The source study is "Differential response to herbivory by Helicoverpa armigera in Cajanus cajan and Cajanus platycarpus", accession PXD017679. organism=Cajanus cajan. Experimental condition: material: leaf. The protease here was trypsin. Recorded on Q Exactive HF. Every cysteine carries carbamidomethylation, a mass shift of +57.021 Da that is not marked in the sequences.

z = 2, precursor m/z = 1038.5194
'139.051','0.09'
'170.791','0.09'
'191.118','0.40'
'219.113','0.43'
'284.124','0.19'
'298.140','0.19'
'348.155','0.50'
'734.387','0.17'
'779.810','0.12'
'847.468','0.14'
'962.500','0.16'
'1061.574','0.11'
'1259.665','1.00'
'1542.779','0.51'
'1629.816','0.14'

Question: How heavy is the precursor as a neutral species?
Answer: 2075.024 Da; that is (m/z − 1.00728) times 2.

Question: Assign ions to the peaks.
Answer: 1259.665 is y11+, 1542.779 is y14+, 348.155 is b3+, 219.113 is b2+, 191.118 is a2+, 284.124 is PAD internal, 734.387 is y6+, 962.500 is y8+, 847.468 is y7+, 1629.816 is y15+, 1061.574 is y9+

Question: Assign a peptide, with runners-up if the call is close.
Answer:
1) AFEVSPADPTVDLNMQLTK, 99%

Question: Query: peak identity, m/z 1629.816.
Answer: What appears at m/z 1629.816 is y15+, namely the last 15 residues (SPADPTVDLNMQLTK), charge 1+.

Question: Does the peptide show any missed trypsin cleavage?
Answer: It has none.

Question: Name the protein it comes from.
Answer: Ubiquitin carboxyl-terminal hydrolase (KK1_044075, A0A151QXE0), residues 350 to 368.

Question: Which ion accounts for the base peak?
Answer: At m/z 1259.665: y11+, corresponding to the last 11 residues (PTVDLNMQLTK), charge 1+.